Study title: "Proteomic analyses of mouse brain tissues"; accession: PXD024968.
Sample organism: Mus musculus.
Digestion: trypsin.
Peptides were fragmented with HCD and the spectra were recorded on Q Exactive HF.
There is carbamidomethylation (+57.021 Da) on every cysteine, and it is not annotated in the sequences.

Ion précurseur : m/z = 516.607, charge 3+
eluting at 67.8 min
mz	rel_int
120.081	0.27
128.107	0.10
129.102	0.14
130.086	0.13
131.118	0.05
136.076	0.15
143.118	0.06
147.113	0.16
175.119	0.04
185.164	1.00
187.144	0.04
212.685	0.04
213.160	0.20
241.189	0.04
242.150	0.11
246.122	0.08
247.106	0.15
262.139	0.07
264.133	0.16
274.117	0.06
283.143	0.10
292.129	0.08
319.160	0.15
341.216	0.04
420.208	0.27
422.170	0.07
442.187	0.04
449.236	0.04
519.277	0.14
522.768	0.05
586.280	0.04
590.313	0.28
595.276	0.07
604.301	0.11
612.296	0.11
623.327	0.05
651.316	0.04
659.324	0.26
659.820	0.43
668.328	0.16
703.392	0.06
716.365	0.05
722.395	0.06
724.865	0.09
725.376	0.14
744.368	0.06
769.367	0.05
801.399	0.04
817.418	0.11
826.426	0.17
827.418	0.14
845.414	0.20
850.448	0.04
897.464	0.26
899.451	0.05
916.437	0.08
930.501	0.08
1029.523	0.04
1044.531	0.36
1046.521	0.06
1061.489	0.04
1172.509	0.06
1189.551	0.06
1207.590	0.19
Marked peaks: nothing assigned
Peptide matches: no peptide assigned